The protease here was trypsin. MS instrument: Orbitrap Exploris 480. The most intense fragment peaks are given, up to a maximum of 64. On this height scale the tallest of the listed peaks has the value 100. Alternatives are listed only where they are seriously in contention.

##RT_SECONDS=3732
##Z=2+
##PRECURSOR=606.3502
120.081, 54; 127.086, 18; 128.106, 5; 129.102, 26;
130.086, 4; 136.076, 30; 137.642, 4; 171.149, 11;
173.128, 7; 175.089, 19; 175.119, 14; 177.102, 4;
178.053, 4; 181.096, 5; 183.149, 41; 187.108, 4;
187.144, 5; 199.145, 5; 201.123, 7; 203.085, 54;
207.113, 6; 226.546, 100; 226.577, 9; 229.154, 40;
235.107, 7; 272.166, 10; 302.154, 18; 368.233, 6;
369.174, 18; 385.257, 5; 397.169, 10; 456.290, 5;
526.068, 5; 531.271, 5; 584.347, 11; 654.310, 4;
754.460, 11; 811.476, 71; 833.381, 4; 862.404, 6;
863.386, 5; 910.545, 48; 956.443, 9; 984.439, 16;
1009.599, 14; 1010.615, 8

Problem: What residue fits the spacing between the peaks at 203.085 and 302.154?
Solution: Here the gap is 99.069, a match for valine (V) with its residue mass of 99.068.

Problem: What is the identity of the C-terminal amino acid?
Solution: Arginine, i.e. R.

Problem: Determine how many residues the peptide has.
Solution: Its length is 12 residues.

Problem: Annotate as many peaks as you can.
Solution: y_8 811.48 | b_2 203.09 | y_9 910.55 | a_2 175.09 | b_3 302.15 | y_10 1009.60 | y_1 175.12 | y_5 584.35 | y_7 754.46 | y_3-NH3 368.23 | y_3 385.26 | y_4 456.29

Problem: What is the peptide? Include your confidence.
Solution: AMVVGGIQAPIR 99%

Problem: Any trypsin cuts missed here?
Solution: None.

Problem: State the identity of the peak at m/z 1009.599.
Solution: That's y_10 at m/z 1009.599, in other words the last 10 residues (VVGGIQAPIR), charge 1+.

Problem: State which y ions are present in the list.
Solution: y1, y3, y4, y5, y7, y8, y9 and y10.